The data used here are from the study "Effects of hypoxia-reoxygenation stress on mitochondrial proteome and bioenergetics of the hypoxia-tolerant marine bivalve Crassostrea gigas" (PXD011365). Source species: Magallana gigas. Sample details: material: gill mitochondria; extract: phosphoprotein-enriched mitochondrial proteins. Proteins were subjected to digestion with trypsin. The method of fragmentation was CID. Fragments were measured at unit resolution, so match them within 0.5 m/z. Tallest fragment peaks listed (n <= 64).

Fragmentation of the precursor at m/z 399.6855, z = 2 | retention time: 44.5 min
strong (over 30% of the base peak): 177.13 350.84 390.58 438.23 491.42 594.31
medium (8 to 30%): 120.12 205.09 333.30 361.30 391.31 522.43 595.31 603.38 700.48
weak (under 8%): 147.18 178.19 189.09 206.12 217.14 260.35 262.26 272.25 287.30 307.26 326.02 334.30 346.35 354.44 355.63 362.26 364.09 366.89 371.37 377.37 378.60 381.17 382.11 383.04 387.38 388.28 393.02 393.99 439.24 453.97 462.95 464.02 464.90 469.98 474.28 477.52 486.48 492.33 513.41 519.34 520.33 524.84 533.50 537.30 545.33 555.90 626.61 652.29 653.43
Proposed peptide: GFGVMC[Carbamidomethyl]K
Estimated probability: 0.99
Alternatives: nothing close
PTMs: carbamidomethylation on C6; Formula: C34H55N9O9S2; Calculated mass: 797.3564 Da; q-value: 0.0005; Stretches of unproven order: G1-F2
Explained peaks: Imm-F at 120.12, y1 at 147.18, a2 at 177.13, b2 at 205.09, b3 at 262.26, y2 at 307.26, a4 at 333.30, b4 at 361.30, b4 isotope at 362.26, precursor-H2O++ at 390.58, y3 at 438.23, y3 isotope at 439.24, b5-H2O at 474.28, y4 at 537.30, y5 at 594.31, y5 isotope at 595.31, b6 at 652.29